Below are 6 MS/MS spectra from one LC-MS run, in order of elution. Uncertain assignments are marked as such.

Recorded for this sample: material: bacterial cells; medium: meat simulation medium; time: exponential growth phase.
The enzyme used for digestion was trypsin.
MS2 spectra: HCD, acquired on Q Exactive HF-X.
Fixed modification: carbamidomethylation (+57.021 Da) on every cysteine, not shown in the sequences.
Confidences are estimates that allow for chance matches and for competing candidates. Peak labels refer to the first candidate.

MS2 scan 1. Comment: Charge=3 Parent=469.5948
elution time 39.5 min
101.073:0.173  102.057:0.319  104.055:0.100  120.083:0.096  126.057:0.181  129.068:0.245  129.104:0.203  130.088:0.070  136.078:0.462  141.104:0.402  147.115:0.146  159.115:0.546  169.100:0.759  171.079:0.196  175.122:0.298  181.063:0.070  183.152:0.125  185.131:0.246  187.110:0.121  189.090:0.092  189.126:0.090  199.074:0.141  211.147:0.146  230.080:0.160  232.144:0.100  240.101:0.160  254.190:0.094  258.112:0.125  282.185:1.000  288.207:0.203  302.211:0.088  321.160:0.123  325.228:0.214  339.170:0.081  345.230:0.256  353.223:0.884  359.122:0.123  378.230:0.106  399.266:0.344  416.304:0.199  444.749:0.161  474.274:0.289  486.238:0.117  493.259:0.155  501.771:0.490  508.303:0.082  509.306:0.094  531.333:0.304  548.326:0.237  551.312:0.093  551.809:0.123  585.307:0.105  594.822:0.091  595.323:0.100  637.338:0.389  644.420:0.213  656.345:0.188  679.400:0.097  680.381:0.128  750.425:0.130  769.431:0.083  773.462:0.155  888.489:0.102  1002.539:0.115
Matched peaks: 175.122 y1; 232.144 y2; 345.230 y3; 474.274 y4; 637.338 y5; 750.425 y6; 486.238 b4; 585.307 b5; 656.345 b6; 769.431 b7; 101.073 imm Q; 102.057 imm E; 136.078 imm Y
ID: KNQDVALYEIGR via the M+1 peak (near certain)
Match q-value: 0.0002 | Stretches of unproven order: K1-D4

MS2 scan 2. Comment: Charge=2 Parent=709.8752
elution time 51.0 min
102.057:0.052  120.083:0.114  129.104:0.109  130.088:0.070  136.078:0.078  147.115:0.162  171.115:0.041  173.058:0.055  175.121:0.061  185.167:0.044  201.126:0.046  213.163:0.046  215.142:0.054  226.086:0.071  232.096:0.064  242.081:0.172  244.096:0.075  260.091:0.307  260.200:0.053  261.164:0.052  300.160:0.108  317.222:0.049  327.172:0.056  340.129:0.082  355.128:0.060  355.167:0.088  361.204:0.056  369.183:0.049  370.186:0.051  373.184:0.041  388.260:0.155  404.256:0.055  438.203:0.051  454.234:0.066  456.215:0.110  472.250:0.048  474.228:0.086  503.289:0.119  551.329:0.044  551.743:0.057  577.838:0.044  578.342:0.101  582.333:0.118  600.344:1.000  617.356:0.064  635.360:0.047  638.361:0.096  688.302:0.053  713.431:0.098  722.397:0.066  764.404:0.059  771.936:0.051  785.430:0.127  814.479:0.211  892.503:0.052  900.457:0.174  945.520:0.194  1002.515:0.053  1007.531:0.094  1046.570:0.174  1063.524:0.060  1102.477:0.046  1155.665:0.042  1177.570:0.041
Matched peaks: 147.115 y1; 260.200 y2; 388.260 y4; 503.289 y5; 600.344 y6; 713.431 y7; 814.479 y8; 945.520 y9; 1046.570 y10; 173.058 b2; 260.091 b3; 474.228 b5; 129.104 y1-H2O; 130.088 y1-NH3; 242.081 b3-H2O; 355.167 b4-H2O; 456.215 b5-H2O; 688.302 b7-H2O; 232.096 a3; 201.126 internal SL; 215.142 internal LT; 244.096 internal N(deam)GA; 454.234 internal PN(deam)GAL
ID: DGSLTMTIPN(deam)GALK (near certain)
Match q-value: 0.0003 | Stretches of unproven order: D1-G2, G11-A12

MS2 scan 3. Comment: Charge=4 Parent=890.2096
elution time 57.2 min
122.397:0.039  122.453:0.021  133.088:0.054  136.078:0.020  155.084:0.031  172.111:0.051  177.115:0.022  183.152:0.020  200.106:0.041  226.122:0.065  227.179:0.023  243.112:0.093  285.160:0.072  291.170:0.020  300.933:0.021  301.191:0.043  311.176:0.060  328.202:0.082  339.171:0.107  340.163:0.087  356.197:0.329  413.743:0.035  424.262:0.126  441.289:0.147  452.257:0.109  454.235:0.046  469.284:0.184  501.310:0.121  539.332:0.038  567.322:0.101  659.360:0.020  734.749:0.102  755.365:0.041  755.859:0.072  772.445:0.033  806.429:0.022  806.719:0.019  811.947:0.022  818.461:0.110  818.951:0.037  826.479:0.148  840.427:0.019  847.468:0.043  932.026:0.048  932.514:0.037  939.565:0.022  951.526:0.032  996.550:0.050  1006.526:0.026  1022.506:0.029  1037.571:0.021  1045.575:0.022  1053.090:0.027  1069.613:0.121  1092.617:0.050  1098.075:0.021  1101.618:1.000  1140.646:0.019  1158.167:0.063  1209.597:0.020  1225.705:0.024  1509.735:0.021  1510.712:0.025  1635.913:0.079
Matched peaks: 291.170 y3; 501.310 y5; 826.479 y8; 413.743 y8²⁺; 939.565 y9; 1225.705 y12; 1098.075 y20²⁺; 1006.526 y27³⁺; 200.106 b2; 806.719 b21³⁺; 172.111 a2; 136.078 imm Y
ID: QAPQNPFYSQTVAFSHYNHLSAQLPIDPLSGK via the M+2 peak (likely) or QAPQN(deam)PFYSQTVAFSHYNHLSAQLPIDPLSGK via the M+1 peak (long shot)
A deamidated peptide is hard to tell from a heavier isotope of the unmodified one.

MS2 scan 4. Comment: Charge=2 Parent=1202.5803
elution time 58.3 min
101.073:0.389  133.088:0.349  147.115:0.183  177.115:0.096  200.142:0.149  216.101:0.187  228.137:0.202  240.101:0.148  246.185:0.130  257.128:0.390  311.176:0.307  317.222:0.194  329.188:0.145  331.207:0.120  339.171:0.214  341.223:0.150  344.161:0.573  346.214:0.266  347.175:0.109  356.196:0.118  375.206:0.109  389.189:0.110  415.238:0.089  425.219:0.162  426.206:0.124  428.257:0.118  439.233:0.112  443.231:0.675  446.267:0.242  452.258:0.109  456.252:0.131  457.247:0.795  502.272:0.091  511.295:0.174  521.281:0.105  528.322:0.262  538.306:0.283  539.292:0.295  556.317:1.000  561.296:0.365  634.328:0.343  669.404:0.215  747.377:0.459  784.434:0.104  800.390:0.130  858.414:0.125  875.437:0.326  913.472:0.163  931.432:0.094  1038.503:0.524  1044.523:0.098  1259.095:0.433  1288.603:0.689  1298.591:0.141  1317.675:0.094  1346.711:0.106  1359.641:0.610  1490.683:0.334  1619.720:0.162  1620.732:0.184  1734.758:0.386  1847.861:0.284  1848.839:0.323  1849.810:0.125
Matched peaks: 147.115 y1; 228.137 b2; 456.252 b4; 1620.732 b13; 200.142 a2
ID: NLDLRNEICNNTYGACLAYK via the M+2 peak (long shot)

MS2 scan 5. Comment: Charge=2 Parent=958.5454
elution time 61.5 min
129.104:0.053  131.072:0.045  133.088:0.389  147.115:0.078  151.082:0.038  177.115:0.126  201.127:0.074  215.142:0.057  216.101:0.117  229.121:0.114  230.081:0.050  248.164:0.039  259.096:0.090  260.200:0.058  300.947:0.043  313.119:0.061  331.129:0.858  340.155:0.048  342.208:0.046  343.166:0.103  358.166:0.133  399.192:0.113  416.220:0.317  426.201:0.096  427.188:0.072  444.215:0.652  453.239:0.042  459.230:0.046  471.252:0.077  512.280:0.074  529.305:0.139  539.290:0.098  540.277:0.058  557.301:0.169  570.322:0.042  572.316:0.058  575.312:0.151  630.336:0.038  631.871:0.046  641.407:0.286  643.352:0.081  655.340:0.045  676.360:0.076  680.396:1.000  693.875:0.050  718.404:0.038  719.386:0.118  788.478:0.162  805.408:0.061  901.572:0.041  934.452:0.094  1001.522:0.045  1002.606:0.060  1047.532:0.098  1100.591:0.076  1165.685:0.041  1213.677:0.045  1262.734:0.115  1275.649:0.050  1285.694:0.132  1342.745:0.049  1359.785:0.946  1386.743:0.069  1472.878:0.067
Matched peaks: 147.115 y1; 260.200 y2; 641.407 y6; 788.478 y7; 901.572 y8; 1002.606 y9; 1165.685 y10; 1262.734 y11; 631.871 y11²⁺; 1359.785 y12; 680.396 y12²⁺; 1472.878 y13; 216.101 b2; 331.129 b3; 444.215 b4; 557.301 b5; 129.104 y1-H2O; 313.119 b3-H2O; 426.201 b4-H2O; 427.188 b4-NH3; 539.290 b5-H2O; 540.277 b5-NH3; 416.220 a4; 529.305 a5; 201.127 internal N(deam)I-CO; 215.142 internal TI; 229.121 internal N(deam)I; 230.081 internal NN(deam); 342.208 internal N(deam)IL; 343.166 internal NN(deam)I; 459.230 internal PPYT; 572.316 internal PPYTI; 719.386 internal PPYTIF
ID: TNN(deam)ILPPYTIFPGQVLK (likely) or TN(deam)NILPPYTIFPGQVLK (long shot)
The peaks do not settle the modification site.

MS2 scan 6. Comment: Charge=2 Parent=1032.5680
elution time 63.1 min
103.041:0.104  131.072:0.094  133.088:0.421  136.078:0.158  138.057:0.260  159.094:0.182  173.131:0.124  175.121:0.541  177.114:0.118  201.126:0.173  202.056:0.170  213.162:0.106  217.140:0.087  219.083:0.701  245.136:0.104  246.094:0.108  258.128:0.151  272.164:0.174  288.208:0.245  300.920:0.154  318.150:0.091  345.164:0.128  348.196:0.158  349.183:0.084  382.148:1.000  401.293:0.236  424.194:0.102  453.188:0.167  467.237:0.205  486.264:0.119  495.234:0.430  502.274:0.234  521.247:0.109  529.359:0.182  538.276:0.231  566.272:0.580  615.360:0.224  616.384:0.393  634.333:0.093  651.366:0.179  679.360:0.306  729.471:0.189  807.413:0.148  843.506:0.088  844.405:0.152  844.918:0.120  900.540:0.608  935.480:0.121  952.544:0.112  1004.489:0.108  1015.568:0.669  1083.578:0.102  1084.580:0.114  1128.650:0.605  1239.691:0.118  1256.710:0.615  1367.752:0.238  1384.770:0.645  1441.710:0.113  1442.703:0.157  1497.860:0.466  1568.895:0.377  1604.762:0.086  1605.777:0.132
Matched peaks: 175.121 y1; 288.208 y2; 401.293 y3; 616.384 y5; 729.471 y6; 900.540 y8; 1015.568 y9; 1128.650 y10; 1256.710 y11; 1384.770 y12; 1497.860 y13; 1568.895 y14; 219.083 b2; 382.148 b3; 495.234 b4; 566.272 b5; 679.360 b6; 807.413 b7; 935.480 b8; 1239.691 y11-NH3; 1367.752 y12-NH3; 318.150 b3-CH4SO; 502.274 b5-CH4SO; 615.360 b6-CH4SO; 467.237 a4; 538.276 a5; 651.366 a6; 173.131 internal LS-CO; 201.126 internal LS; 348.196 internal YLA; 424.194 internal M(ox)YL; 136.078 imm Y
ID: AM(ox)YLALQQLDGNLSQLIR via the M+1 peak (near certain)
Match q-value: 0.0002 | Stretches of unproven order: A1-M2, G11-N12, S14-Q15